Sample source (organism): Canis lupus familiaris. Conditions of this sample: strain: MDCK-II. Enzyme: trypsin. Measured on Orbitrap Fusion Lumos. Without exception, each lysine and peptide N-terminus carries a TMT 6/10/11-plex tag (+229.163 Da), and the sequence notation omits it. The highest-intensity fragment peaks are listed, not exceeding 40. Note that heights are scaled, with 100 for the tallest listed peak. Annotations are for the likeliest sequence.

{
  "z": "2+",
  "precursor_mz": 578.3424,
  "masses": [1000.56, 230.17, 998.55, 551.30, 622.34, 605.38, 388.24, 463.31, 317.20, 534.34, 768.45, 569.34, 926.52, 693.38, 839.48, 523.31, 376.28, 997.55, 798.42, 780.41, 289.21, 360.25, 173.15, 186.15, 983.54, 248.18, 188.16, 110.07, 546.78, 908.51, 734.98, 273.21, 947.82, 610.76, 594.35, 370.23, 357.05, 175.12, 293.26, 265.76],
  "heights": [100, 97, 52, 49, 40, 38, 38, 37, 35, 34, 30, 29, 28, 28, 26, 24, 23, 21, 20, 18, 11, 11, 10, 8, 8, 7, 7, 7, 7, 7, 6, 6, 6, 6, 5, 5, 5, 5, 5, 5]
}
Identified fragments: y1 +K (376.28); y2 +S (463.31); y3 +A (534.34); y4 +A (605.38); y5 +Y (768.45); y6 +A (839.48); b1 +S (317.20); b2 +A (388.24); b3 +Y (551.30); b4 +A (622.34); b5 +A (693.38); b6 +S (780.41); b2-18 (370.23); a1 (289.21); a2 (360.25); a3 (523.31); a4 (594.35); prec-18(2+) (569.34); cleaved tag (230.17)
Candidates, best first:
  SAYAASK - 99%
Elemental formula: C46[13C]8H88N10[15N]2O15
Calculated monoisotopic mass: 1154.6701 Da
Cleavages seen: 6 of 6
Species: Canis lupus
Stretches of unproven order: none